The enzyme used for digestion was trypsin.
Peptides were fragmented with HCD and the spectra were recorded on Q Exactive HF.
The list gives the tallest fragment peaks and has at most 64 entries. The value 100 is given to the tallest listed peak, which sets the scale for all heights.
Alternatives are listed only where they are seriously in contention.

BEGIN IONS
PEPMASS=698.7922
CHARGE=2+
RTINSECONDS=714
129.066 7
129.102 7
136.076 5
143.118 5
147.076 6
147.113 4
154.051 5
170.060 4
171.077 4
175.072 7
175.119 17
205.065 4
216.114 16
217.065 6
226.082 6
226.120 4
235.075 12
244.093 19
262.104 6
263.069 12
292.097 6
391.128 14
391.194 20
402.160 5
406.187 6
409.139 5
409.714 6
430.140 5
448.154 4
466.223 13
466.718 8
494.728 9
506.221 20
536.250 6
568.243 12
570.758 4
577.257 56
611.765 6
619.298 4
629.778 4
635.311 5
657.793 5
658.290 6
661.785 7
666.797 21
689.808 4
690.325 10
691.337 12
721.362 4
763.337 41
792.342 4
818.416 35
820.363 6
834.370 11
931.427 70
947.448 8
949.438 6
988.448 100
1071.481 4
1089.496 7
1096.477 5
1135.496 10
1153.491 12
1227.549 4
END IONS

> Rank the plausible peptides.
- SSSM[+15.9949]GPAWADSER, probability 99%

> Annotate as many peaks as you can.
[(988.448, "y(9)+"), (931.427, "y(8)+"), (577.257, "y(5)+"), (763.337, "y(6)+"), (666.797, "parent-CH4SO++"), (506.221, "y(4)+"), (391.194, "y(3)+"), (244.093, "b(3)-H2O+"), (175.119, "y(1)+"), (391.128, "b(4)-H2O+"), (568.243, "y(10)++"), (235.075, "internal SM[+15.9949]"), (834.370, "y(7)+"), (494.728, "y(9)++"), (175.072, "b(2)+"), (292.097, "internal SM[+15.9949]G"), (611.765, "y(11)++"), (536.250, "y(10)-CH4SO++"), (217.065, "internal SM[+15.9949]-H2O"), (147.076, "a(2)+"), (262.104, "b(3)+"), (409.139, "b(4)+"), (402.160, "b(5)-CH4SO+"), (448.154, "b(5)-H2O+"), (226.120, "internal GPA"), (1071.481, "y(10)-CH4SO+"), (205.065, "internal M[+15.9949]G")]